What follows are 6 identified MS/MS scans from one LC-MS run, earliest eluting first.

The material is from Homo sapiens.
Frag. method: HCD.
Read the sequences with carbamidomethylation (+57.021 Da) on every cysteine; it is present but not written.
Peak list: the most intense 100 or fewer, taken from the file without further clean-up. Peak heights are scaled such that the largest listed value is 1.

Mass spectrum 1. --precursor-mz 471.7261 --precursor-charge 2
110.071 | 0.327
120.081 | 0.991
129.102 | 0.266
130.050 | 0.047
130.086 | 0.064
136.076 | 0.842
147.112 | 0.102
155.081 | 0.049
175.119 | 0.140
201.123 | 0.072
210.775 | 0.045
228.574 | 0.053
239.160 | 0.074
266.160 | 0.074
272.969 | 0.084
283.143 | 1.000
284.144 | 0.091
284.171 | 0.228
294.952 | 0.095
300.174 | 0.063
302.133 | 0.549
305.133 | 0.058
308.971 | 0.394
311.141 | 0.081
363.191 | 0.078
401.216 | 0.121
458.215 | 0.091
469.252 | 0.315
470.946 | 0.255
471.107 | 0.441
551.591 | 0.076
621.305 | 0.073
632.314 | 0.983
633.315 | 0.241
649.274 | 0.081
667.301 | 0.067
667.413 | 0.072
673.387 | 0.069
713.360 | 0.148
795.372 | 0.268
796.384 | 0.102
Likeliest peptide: FYYGQHK (0.99)
Calculated monoisotopic mass: 941.4396 Da | Share of listed intensity explained: 63%
Marked peaks: 110.071: H immonium | 120.081: F immonium | 129.102: y1-H2O | 130.086: y1-NH3 | 136.076: Y immonium | 147.112: y1 | 266.160: y2-H2O | 283.143: a2 | 284.144: a2 iso1 | 284.171: y2 | 311.141: b2 | 469.252: y4 | 632.314: y5 | 633.315: y5 iso1 | 795.372: y6

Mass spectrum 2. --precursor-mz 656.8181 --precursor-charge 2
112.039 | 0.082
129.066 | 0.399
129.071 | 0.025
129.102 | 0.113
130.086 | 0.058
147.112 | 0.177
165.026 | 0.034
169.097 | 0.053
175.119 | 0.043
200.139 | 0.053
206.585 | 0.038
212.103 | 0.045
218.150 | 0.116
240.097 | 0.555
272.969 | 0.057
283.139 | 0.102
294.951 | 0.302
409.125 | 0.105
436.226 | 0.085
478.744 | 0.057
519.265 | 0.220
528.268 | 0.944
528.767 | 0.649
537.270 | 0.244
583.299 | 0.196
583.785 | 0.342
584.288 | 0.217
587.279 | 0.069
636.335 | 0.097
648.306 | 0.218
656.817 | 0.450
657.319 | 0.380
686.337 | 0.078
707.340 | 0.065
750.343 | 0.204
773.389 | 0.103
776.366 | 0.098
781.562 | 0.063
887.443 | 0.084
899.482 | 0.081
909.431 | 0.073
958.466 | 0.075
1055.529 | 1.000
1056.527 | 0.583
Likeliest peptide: (ac)-SQPANHVTSMAK (0.99)
Calculated monoisotopic mass: 1311.6241 Da | Share of listed intensity explained: 80%
Marked peaks: 129.102: y1-H2O | 130.086: y1-NH3 | 147.112: y1 | 169.097: internal PA | 200.139: y2-H2O | 218.150: y2 | 240.097: b2-H2O | 283.139: internal PAN | 436.226: y4 | 519.265: y5-H2O | 528.268: y10^2+ | 528.767: y10^2+ iso1 | 537.270: y5 | 583.299: y11-H2O^2+ | 583.785: y11-NH3^2+ | 584.288: y11-NH3^2+ iso1 | 636.335: y6 | 648.306: parent-NH3^2+ | 656.817: parent^2+ | 657.319: parent^2+ iso1 | 773.389: y7 | 776.366: b7 | 887.443: y8 | 958.466: y9 | 1055.529: y10 | 1056.527: y10 iso1

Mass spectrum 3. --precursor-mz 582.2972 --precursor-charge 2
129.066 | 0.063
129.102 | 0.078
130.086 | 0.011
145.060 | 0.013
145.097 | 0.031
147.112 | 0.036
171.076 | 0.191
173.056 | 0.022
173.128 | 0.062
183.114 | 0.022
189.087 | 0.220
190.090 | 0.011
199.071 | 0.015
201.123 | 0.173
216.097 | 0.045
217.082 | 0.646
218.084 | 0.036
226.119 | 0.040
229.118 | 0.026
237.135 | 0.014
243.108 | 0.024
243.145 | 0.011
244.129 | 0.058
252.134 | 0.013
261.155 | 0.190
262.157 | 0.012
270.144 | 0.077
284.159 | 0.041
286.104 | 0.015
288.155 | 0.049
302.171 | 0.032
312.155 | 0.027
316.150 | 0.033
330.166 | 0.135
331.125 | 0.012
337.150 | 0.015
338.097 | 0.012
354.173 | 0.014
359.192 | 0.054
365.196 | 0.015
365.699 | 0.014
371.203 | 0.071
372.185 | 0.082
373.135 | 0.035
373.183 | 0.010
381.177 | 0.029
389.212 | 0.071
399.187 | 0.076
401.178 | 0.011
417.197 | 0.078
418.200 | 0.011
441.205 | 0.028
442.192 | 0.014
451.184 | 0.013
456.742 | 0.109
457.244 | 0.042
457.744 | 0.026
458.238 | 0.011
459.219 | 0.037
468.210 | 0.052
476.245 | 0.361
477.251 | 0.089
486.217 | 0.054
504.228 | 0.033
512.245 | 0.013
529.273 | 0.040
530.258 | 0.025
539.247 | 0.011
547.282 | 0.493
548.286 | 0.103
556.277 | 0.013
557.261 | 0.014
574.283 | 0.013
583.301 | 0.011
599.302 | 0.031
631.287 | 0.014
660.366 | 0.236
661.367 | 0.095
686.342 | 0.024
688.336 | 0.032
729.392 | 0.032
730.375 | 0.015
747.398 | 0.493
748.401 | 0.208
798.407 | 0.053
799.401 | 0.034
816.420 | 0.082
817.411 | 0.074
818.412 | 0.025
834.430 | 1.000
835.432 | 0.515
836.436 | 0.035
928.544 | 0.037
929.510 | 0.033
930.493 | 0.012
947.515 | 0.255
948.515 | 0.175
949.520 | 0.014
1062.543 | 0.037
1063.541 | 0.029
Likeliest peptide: TDISSLASQNK (0.99)
Calculated monoisotopic mass: 1162.5830 Da | Share of listed intensity explained: 86%
Marked peaks: 129.102: y1-H2O | 130.086: y1-NH3 | 147.112: y1 | 173.128: internal IS-CO | 183.114: internal IS-H2O | 189.087: a2 | 190.090: a2 iso1 | 199.071: b2-H2O | 201.123: internal IS | 216.097: internal SQ | 217.082: b2 | 218.084: b2 iso1 | 229.118: internal DI | 243.108: internal QN | 243.145: y2-H2O | 244.129: y2-NH3 | 261.155: y2 | 262.157: y2 iso1 | 270.144: internal ISS-H2O | 288.155: internal ISS | 302.171: a3 | 312.155: b3-H2O | 316.150: internal DIS | 330.166: b3 | 359.192: internal SSLA | 365.196: y7-H2O^2+ | 365.699: y7-H2O^2+ iso1 | 371.203: y3-H2O | 372.185: y3-NH3 | 389.212: y3 | 399.187: b4-H2O | 401.178: internal ASQN | 417.197: b4 | 418.200: b4 iso1 | 458.238: y4-H2O | 459.219: y4-NH3 | 476.245: y4 | 477.251: y4 iso1 | 486.217: b5-H2O | 504.228: b5 | 529.273: y5-H2O | 530.258: y5-NH3 | 547.282: y5 | 548.286: y5 iso1 | 599.302: b6-H2O | 660.366: y6 | 661.367: y6 iso1 | 729.392: y7-H2O | 730.375: y7-NH3 | 747.398: y7 | 748.401: y7 iso1 | 816.420: y8-H2O | 817.411: y8-NH3 | 818.412: y8-NH3 iso1 | 834.430: y8 | 835.432: y8 iso1 | 836.436: y8 iso2 | 929.510: y9-H2O | 930.493: y9-NH3 | 947.515: y9 | 948.515: y9 iso1 | 949.520: y9 iso2 | 1062.543: y10 | 1063.541: y10 iso1

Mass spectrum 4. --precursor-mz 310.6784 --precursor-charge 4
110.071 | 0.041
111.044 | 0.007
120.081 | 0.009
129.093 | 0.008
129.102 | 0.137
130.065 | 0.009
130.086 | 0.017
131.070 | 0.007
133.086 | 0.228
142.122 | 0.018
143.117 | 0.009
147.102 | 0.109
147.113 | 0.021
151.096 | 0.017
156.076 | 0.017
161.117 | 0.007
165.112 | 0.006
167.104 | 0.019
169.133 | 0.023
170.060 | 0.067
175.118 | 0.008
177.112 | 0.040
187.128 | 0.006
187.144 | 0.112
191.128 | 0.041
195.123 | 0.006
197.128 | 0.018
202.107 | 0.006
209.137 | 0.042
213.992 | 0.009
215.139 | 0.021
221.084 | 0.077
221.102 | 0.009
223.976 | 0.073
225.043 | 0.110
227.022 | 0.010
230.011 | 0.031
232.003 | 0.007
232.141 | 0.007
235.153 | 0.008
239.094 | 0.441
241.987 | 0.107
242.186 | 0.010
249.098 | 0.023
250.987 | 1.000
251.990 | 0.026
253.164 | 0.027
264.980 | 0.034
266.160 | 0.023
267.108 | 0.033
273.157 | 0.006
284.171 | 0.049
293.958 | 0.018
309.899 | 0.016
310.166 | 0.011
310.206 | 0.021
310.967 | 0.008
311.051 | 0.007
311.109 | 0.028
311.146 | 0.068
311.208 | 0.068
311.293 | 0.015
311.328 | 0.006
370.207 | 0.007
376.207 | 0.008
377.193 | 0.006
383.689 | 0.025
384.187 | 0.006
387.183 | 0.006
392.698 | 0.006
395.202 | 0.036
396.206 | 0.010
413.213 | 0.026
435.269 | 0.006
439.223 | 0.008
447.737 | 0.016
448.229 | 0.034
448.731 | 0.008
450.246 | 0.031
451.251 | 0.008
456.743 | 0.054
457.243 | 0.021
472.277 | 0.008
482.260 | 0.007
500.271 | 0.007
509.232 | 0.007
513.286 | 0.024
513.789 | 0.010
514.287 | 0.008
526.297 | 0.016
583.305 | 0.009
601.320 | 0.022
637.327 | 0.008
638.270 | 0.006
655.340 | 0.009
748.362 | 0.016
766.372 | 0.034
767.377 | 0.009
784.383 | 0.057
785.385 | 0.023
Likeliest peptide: LTLKEEIEHK (0.99)
Calculated monoisotopic mass: 1238.6871 Da | Share of listed intensity explained: 22%
Marked peaks: 110.071: H immonium | 129.102: y1-H2O | 130.086: y1-NH3 | 147.113: y1 | 187.144: a2 | 197.128: b2-H2O | 215.139: b2 | 266.160: y2-H2O | 284.171: y2 | 376.207: y9^3+ | 383.689: y6-H2O^2+ | 384.187: y6-H2O^2+ iso1 | 392.698: y6^2+ | 395.202: y3-H2O | 396.206: y3-H2O iso1 | 413.213: y3 | 447.737: y7-H2O^2+ | 448.229: y7-NH3^2+ | 448.731: y7-NH3^2+ iso1 | 456.743: y7^2+ | 457.243: y7^2+ iso1 | 513.286: y8^2+ | 513.789: y8^2+ iso1 | 514.287: y8^2+ iso2 | 526.297: y4 | 637.327: y5-H2O | 655.340: y5 | 766.372: y6-H2O | 767.377: y6-H2O iso1 | 784.383: y6 | 785.385: y6 iso1

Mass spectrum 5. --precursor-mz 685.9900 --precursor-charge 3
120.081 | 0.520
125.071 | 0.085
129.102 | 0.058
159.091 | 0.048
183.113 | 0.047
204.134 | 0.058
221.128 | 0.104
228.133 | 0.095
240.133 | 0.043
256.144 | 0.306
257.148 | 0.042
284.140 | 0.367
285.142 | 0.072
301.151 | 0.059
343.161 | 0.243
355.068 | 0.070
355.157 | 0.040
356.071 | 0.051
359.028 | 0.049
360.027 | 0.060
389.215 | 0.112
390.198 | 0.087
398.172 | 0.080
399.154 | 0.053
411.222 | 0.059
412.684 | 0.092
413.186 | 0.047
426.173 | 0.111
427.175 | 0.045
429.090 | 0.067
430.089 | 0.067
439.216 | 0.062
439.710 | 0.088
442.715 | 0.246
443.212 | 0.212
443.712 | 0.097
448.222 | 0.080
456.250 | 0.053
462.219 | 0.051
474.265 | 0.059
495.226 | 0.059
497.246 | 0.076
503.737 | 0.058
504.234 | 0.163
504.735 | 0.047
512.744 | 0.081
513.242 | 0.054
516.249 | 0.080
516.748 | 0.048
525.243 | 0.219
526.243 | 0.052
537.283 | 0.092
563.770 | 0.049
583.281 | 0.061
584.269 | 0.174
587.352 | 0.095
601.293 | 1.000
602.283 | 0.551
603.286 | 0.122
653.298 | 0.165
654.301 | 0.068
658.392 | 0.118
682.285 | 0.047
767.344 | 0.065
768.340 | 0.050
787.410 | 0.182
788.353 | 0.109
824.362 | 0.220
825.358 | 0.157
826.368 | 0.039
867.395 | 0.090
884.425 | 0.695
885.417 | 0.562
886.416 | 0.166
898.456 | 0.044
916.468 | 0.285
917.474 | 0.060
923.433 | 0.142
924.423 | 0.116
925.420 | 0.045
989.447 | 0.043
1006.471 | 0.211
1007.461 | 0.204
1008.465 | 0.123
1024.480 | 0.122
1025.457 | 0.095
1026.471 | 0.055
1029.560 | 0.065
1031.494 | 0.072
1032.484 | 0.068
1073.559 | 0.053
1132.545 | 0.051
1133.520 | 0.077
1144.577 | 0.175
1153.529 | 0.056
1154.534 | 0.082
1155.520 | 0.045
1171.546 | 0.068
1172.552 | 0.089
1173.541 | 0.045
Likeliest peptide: SSNHVQNGVTFPWPDANGK picked at isotope +1 (0.90)
Calculated monoisotopic mass: 2053.9606 Da | Share of listed intensity explained: 57%
Marked peaks: 120.081: F immonium | 129.102: y1-H2O | 159.091: W immonium | 204.134: y2 | 228.133: internal VQ | 256.144: internal PW-CO | 257.148: internal PW-CO iso1 | 284.140: internal PW | 285.142: internal PW iso1 | 301.151: y6^2+ | 389.215: y4 | 412.684: b8^2+ | 413.186: b8^2+ iso1 | 426.173: b4 | 427.175: b4 iso1 | 442.715: y8^2+ | 462.219: b9^2+ | 497.246: a5 | 503.737: b10-H2O^2+ | 504.234: y5 | 512.744: b10^2+ | 513.242: b10^2+ iso1 | 516.249: y9^2+ | 516.748: y9^2+ iso1 | 525.243: b5 | 526.243: b5 iso1 | 583.281: y6-H2O | 584.269: y6-NH3 | 601.293: y6 | 653.298: b6 | 654.301: b6 iso1 | 767.344: b7 | 824.362: b8 | 825.358: b8 iso1 | 826.368: b8 iso2 | 867.395: y8-NH3 | 884.425: y8 | 923.433: b9 | 1006.471: b10-H2O | 1007.461: b10-NH3 | 1008.465: b10-NH3 iso1 | 1024.480: b10 | 1031.494: y9 | 1132.545: y10 | 1153.529: b11-H2O | 1154.534: b11-NH3 | 1171.546: b11 | 1172.552: b11 iso1

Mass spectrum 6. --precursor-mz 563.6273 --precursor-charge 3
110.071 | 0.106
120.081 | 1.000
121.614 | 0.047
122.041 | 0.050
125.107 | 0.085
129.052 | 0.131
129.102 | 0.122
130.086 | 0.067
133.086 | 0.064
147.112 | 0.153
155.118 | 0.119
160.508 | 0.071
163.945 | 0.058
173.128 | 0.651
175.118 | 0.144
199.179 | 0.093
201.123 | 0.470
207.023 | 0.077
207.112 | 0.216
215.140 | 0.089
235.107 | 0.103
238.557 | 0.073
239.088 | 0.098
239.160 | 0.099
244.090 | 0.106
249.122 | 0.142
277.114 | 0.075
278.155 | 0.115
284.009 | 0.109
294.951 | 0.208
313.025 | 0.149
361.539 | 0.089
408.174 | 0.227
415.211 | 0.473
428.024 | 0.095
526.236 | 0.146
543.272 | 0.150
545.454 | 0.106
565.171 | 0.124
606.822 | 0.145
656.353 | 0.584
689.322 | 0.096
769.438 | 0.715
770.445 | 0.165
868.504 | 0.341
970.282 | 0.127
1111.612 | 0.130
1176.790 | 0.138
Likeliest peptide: LSFETDQVLLQHMK (0.99)
Calculated monoisotopic mass: 1687.8603 Da | Share of listed intensity explained: 64%
Marked peaks: 110.071: H immonium | 120.081: F immonium | 129.102: y1-H2O | 130.086: y1-NH3 | 147.112: y1 | 173.128: a2 | 201.123: b2 | 207.112: internal SF-CO | 235.107: internal SF | 278.155: y2 | 415.211: y3 | 526.236: y4-NH3 | 543.272: y4 | 606.822: y10^2+ | 656.353: y5 | 769.438: y6 | 770.445: y6 iso1 | 868.504: y7